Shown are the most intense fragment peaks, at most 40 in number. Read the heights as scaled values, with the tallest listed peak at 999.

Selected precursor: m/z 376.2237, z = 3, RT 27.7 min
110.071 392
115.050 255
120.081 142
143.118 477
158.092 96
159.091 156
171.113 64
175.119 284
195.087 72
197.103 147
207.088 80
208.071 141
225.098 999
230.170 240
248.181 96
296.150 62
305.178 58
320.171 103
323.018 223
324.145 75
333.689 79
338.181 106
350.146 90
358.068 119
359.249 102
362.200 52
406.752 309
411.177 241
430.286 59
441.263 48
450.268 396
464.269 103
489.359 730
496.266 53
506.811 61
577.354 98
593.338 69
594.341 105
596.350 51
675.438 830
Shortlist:
1) GGLSHWIK(tmt), confident
PTMs: a TMT 6/10/11-plex tag on K8 | Monoisotopic mass: 1125.6498 Da | Intensity explained: 75% | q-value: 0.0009 | Observed mass: 1125.649 Da
Annotated peaks:
m/z 110.071: Imm-H
m/z 115.050: b(2)+
m/z 143.118: int GL-CO
m/z 159.091: Imm-W
m/z 171.113: int GL
m/z 197.103: int SH-CO
m/z 207.088: int SH-H2O
m/z 225.098: int SH
m/z 230.170: cleaved tag
m/z 296.150: int HW-CO
m/z 320.171: int LSH-H2O
m/z 324.145: int HW
m/z 338.181: int LSH
m/z 359.249: y(1)-NH3+
m/z 406.752: y(4)++
m/z 411.177: int SHW
m/z 441.263: y(5)-H2O++
m/z 450.268: y(5)++
m/z 489.359: y(2)+
m/z 506.811: y(6)++
m/z 675.438: y(3)+

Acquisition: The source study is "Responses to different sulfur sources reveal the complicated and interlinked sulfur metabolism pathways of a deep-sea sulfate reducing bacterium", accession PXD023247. The sample under study is from Oceanidesulfovibrio marinus. The sample: run type: fraction series; strain: CS1; material: cells. The protease used was trypsin. Acquired on Q Exactive Plus with HCD.